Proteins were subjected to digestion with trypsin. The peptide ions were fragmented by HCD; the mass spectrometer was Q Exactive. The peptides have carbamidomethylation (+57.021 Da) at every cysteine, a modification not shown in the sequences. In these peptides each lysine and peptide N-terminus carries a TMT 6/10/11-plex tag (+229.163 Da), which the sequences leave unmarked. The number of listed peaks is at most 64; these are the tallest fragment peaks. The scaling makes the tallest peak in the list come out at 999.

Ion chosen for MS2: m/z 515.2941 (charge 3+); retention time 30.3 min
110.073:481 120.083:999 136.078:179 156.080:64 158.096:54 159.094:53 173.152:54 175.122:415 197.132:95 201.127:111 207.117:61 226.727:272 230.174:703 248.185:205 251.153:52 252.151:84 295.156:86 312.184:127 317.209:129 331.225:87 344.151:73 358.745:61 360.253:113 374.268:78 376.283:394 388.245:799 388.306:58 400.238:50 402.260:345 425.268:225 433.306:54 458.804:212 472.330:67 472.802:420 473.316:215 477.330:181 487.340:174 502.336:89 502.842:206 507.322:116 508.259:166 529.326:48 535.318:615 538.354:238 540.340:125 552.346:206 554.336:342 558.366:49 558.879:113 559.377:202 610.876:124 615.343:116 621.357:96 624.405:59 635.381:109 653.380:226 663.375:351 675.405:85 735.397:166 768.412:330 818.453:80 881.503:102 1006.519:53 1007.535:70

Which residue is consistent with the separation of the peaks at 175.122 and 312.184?
They sit 137.062 apart, and that matches histidine (H) (residue mass 137.059).

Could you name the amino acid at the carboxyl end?
That is arginine (R).

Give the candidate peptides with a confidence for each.
SAFQIDDILHR
Reliability: 0.99

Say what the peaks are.
imm(F) 120.083, b(2) 388.245, whole tag 230.174, b(3) 535.318, imm(H) 110.073, y(1) 175.122, b(4) 663.375, y(6) 768.412, y(4) 538.354, y(5) 653.380, y(3) 425.268, b(1) 317.209, y(2) 312.184, a(3) 507.322, a(2) 360.253, y(5)-H2O 635.381, y(7) 881.503, y(2)-NH3 295.156, IDD internal 344.151, y(1)-NH3 158.096, b(7) 1006.519, LH internal 251.153

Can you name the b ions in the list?
b1, b2, b3, b4 and b7.

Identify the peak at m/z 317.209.
That peak, m/z 317.209, is b(1): the first residue (S), charge 1+.

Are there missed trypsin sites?
Zero.

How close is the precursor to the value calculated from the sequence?
From the calculated m/z, 515.2859, an error of +16.0 ppm follows.